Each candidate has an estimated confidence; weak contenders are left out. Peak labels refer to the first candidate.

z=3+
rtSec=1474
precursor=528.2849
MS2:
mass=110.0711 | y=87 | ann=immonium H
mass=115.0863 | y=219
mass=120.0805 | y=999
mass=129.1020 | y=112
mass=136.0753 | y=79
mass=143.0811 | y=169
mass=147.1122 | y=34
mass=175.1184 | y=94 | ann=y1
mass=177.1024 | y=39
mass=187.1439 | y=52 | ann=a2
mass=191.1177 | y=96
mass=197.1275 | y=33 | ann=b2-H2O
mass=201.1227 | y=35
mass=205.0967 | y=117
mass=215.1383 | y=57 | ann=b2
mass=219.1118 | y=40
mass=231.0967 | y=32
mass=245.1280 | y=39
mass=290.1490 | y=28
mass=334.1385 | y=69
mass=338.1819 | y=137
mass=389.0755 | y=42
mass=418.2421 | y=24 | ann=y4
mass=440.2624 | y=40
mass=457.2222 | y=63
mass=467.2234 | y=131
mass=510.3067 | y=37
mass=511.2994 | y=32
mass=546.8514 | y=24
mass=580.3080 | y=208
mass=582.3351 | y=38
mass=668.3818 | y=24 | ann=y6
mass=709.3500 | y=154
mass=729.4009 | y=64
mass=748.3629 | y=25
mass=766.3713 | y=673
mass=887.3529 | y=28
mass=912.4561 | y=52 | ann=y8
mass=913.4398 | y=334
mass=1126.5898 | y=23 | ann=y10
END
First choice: ITELTIDEHLTAAR
Posterior probability: 0.90
Mods: none | Theoretical neutral mass: 1581.8362 Da | Matched intensity: 10% | Residues the ladder does not order: I1-T2, E3-L4, T5-I6, D7-E8, H9-L10, T11-A13
Probable co-eluting peptide: AAFGEIEYR, charge 2, m/z 528.26; its peaks: 143.08 is b2; 290.15 is b3; 338.18 is y2; 467.22 is y3; 580.31 is y4; 709.35 is y5; 766.37 is y6; 913.44 is y7

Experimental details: Peptides were generated by digestion with trypsin. Spectra were acquired by HCD fragmentation; the instrument was Orbitrap Exploris 480.